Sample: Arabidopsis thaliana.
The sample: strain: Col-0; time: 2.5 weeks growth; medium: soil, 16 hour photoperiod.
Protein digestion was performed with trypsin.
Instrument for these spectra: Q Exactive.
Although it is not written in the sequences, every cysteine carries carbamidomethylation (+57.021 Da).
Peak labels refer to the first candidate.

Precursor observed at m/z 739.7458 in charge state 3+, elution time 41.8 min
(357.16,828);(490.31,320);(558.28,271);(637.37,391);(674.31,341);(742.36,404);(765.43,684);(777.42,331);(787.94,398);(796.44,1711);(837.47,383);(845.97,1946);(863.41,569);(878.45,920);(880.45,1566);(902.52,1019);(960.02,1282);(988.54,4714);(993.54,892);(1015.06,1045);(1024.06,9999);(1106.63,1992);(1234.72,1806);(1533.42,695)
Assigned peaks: 490.31 (y4), 637.37 (y5 +F), 765.43 (y6 +Q), 880.45 (y7 +D), 993.54 (y8 +I), 1106.63 (y9 +L), 1234.72 (y10 +K), 796.44 (y13 2+ +EEV), 845.97 (y14 2+ +V), 902.52 (y15 2+ +L), 960.02 (y16 2+ +D), 988.54 (y17 2+ +G), 1024.06 (y18 2+ +A), 863.41 (y7-NH3), 787.94 (y13-NH3 2+), 837.47 (y14-NH3 2+), 1015.06 (y18-H2O 2+)
ID: GIAGDLVEEVKLIDQFTNKK [near certain]
Molecular formula: C99H165N25O32 | Theoretical neutral mass: 2216.2052 Da | Mass error: +4.7 ppm | Bonds covered: 13 of 19 | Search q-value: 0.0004 | Residues the ladder does not order: G1-I2, E8-V10, T17-K20